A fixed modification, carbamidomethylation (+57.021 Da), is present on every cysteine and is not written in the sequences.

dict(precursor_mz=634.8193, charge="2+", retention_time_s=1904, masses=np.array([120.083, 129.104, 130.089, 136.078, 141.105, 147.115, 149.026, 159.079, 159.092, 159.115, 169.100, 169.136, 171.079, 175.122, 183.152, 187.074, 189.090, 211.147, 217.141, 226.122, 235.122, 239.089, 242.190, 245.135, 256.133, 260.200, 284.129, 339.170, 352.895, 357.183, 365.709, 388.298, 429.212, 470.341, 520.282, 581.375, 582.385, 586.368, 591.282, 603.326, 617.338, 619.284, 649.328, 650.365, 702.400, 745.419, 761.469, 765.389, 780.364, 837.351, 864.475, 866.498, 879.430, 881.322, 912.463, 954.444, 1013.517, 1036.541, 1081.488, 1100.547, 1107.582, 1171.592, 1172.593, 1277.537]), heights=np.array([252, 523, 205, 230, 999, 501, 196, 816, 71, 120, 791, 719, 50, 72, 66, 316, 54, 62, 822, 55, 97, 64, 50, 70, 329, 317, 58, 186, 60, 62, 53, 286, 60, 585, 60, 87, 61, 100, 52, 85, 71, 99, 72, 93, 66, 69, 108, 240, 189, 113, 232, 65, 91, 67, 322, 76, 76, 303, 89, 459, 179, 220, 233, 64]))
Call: PASTFDM[+15.9949]DKLK, 0.99
Calculated mass: 1267.6118 Da | Precursor error: +9.6 ppm | Explained intensity: 52% | Cleavages seen: 9 of 10 | Protein: Carnosine N-methyltransferase (CARNMT1, Q8N4J0) | Protein positions: 149-159 | Neutral mass: 1267.624 Da
Ions assigned: 120.083 [imm. F], 129.104 [y1-H2O], 130.089 [y1-NH3], 141.105 [a2], 147.115 [y1], 169.100 [b2], 242.190 [y2-H2O], 256.133 [b3], 260.200 [y2], 339.170 [b4-H2O], 357.183 [b4], 388.298 [y3], 586.368 [y5-CH4SO], 591.282 [a6], 619.284 [b6], 650.365 [y5], 765.389 [y6], 912.463 [y7], 1013.517 [y8], 1036.541 [y9-CH4SO], 1100.547 [y9], 1107.582 [y10-CH4SO], 1171.592 [y10], 1172.593 [y10 iso1]

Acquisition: Sample organism: Homo sapiens. The peptide ions were fragmented by HCD.